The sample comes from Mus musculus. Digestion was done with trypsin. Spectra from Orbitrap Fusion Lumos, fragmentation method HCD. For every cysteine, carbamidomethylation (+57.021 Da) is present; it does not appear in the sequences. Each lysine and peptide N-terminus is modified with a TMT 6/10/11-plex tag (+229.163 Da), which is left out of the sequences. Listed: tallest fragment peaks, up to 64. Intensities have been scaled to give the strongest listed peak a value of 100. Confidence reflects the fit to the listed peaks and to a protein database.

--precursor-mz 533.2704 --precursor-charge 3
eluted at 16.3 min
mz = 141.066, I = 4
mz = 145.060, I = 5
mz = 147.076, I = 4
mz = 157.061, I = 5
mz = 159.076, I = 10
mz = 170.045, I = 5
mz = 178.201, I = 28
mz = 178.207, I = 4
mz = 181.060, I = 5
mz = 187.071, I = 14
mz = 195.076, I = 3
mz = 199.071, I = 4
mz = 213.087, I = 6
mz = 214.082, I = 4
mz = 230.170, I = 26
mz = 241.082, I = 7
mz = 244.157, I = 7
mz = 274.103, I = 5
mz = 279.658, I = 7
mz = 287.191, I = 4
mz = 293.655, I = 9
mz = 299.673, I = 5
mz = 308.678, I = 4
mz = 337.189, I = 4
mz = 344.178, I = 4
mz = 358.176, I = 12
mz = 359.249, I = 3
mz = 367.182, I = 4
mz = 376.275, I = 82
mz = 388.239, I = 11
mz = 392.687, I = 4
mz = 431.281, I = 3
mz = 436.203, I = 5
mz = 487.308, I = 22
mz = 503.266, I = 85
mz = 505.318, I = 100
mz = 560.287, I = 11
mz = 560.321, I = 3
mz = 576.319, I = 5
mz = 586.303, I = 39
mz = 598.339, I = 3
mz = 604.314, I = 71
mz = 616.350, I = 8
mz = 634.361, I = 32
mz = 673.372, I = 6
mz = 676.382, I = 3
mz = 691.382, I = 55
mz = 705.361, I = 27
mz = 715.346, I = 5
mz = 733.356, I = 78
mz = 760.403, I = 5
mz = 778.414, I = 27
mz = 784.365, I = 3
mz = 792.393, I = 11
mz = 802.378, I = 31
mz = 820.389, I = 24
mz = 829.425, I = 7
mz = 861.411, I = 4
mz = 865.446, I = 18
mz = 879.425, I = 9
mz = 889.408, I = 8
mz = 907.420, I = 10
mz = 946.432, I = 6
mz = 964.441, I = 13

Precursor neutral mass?
It is 1596.789 Da, since (m/z − 1.00728) × 3 gives that value.

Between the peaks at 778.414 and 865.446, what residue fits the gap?
The step is 87.032; serine (S) has residue mass 87.032 and matches it.

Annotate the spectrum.
376.28: y1 +K
505.32: y2 +E
634.36: y3 +E
691.38: y4 +G
778.41: y5 +S
865.45: y6 +S
287.19: b1 +G
388.24: b2 +T
503.27: b3 +D
604.31: b4 +T
733.36: b5 +E
820.39: b6 +S
907.42: b7 +S
964.44: b8 +G
359.25: y1-NH3
487.31: y2-H2O
244.16: y2-H2O 2+
616.35: y3-H2O
308.68: y3-H2O 2+
673.37: y4-H2O
337.19: y4-H2O 2+
760.40: y5-H2O
586.30: b4-H2O
715.35: b5-H2O
802.38: b6-H2O
889.41: b7-H2O
946.43: b8-H2O
576.32: a4
705.36: a5
792.39: a6
879.43: a7
145.06: int. SG
159.08: int. GE-CO
187.07: int. GE
274.10: int. SGE
230.17: whole tag

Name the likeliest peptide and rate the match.
GTDTESSGEEK, 0.99

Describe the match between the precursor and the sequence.
Against the calculated m/z of 533.2701, the error is +0.6 ppm.